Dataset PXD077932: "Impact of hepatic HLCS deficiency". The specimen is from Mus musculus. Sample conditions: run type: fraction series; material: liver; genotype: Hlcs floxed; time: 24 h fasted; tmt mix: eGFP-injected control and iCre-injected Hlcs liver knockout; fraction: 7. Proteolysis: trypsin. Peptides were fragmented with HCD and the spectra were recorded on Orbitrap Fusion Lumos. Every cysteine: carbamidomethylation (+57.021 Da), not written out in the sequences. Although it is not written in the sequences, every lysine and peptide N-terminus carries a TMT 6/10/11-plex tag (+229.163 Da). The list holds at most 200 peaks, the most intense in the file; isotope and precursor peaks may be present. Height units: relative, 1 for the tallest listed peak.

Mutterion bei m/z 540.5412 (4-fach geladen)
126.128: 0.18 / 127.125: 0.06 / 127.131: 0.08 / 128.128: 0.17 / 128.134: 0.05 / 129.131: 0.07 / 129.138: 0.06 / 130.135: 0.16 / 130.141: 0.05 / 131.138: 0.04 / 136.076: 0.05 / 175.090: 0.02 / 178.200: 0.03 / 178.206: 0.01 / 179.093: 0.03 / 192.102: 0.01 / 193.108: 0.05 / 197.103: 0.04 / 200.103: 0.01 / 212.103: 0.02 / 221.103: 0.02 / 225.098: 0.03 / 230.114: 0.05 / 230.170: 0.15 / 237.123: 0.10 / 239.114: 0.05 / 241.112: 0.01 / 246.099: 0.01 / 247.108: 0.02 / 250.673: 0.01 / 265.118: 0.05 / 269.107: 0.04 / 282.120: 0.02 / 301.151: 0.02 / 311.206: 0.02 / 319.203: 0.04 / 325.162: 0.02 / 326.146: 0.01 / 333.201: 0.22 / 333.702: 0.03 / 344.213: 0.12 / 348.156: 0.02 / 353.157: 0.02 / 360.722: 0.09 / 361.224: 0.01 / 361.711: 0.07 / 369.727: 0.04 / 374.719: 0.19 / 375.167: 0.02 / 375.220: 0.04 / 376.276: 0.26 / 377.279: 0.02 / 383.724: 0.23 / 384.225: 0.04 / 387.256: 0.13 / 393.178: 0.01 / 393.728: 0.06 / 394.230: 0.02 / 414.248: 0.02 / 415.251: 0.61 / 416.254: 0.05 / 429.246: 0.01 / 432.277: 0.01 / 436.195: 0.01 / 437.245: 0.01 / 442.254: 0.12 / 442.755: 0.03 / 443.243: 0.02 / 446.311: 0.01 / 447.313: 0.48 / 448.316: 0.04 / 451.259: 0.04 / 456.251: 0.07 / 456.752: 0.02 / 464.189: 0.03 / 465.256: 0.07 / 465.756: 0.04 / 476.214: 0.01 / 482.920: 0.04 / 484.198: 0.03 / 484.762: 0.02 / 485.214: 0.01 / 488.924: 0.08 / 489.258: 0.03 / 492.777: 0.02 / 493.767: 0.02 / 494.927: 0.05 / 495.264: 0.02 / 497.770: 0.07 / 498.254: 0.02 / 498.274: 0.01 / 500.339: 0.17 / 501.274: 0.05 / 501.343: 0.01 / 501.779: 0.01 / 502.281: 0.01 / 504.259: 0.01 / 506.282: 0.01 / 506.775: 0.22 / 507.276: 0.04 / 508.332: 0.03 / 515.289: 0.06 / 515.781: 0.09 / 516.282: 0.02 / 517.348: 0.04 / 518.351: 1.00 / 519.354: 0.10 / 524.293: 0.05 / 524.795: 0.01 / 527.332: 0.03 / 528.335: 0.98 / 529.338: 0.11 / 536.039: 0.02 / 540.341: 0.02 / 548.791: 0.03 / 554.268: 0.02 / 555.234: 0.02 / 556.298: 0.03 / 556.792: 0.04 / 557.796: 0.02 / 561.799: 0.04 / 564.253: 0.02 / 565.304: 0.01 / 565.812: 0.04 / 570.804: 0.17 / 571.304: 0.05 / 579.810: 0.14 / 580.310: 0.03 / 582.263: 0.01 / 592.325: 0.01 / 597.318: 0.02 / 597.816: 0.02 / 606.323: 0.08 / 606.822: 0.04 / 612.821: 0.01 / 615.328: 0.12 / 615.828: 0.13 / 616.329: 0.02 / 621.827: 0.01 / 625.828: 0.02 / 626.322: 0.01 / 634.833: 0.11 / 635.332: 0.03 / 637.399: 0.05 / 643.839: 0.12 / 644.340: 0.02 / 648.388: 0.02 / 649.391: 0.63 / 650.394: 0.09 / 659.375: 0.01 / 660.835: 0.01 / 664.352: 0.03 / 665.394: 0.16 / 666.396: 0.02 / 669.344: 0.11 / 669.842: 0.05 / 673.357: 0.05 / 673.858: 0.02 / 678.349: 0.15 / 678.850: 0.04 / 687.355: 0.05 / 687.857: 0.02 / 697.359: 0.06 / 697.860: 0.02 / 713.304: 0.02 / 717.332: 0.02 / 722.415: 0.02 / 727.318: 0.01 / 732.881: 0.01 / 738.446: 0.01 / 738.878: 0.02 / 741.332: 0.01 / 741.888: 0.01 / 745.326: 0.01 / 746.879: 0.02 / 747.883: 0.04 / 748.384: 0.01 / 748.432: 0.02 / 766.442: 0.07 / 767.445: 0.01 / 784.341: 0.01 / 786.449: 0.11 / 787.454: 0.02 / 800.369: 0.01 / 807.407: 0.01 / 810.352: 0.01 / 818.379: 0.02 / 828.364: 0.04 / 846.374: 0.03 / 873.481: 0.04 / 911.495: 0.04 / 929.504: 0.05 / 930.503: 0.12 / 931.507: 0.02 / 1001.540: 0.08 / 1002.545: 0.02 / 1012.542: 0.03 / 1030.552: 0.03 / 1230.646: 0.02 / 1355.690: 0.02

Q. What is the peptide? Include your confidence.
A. NAIHTYTQAGSHMAAK
Assignment confidence: 0.99

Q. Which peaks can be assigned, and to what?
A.
  126.128 tag reporter
  127.125 tag reporter
  127.131 tag reporter
  128.128 tag reporter
  128.134 tag reporter
  129.131 tag reporter
  129.138 tag reporter
  130.135 tag reporter
  130.141 tag reporter
  131.138 tag reporter
  136.076 Imm-Y
  197.103 internal-SH-CO
  200.103 internal-QA
  212.103 internal-TQ-H2O
  221.103 internal-HT-H2O
  225.098 internal-SH
  230.114 internal-TQ
  230.170 cleaved tag
  237.123 internal-TY-CO
  239.114 internal-HT
  241.112 internal-HM-CO
  247.108 internal-TY-H2O
  265.118 internal-TY
  269.107 internal-HM
  282.120 internal-GSH
  301.151 internal-TQA
  333.201 b4(2+)
  333.702 b4(2+)+i
  344.213 b1
  353.157 internal-AGSH
  374.719 b5-H2O(2+)
  375.167 internal-YTQ-H2O
  375.220 b5-H2O(2+)+i
  376.276 y1
  377.279 y1+i
  383.724 b5(2+)
  384.225 b5(2+)+i
  387.256 a2
  393.178 internal-YTQ
  393.728 y5(2+)
  394.230 y5(2+)+i
  415.251 b2
  416.254 b2+i
  437.245 y6(2+)
  447.313 y2
  448.316 y2+i
  456.251 b6-H2O(2+)
  456.752 b6-H2O(2+)+i
  465.256 b6(2+)
  465.756 b6(2+)+i
  500.339 a3
  501.274 y8(2+)
  501.343 a3+i
  501.779 y8(2+)+i
  502.281 y8(2+)+2i
  504.259 b12(3+)
  506.775 b7-H2O(2+)
  507.276 b7-H2O(2+)+i
  515.781 b7(2+)
  516.282 b7(2+)+i
  518.351 y3
  519.354 y3+i
  528.335 b3
  529.338 b3+i
  536.039 parent-H2O(4+)
  556.298 y9-H2O(2+)
  556.792 y9-NH3(2+)
  565.304 y9(2+)
  570.804 b8-H2O(2+)
  571.304 b8-H2O(2+)+i
  579.810 b8(2+)
  580.310 b8(2+)+i
  606.323 b9-H2O(2+)
  606.822 b9-H2O(2+)+i
  615.328 b9(2+)
  615.828 y10(2+)
  616.329 y10(2+)+i
  634.833 b10-H2O(2+)
  635.332 b10-H2O(2+)+i
  637.399 a4
  643.839 b10(2+)
  644.340 b10(2+)+i
  649.391 y4
  650.394 y4+i
  665.394 b4
  666.396 b4+i
  678.349 b11-H2O(2+)
  678.850 b11-H2O(2+)+i
  687.355 b11(2+)
  687.857 b11(2+)+i
  697.359 y11(2+)
  697.860 y11(2+)+i
  738.446 a5
  738.878 y12-H2O(2+)
  746.879 b12-H2O(2+)
  747.883 y12(2+)
  748.384 y12(2+)+i
  748.432 b5-H2O
  766.442 b5
  767.445 b5+i
  786.449 y5
  787.454 y5+i
  807.407 y13-H2O(2+)
  873.481 y6
  911.495 b6-H2O
  929.504 b6
  930.503 y7
  931.507 y7+i
  1001.540 y8
  1002.545 y8+i
  1012.542 b7-H2O
  1030.552 b7
  1230.646 y10
  1355.690 b11-H2O

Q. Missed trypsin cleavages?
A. Missed cleavages: none.

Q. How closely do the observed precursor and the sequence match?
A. The error is -0.1 ppm relative to the theoretical m/z of 540.5413.

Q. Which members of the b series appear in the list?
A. b1, b2, b3, b4, b5, b6, b7, b8, b9, b10, b11 and b12.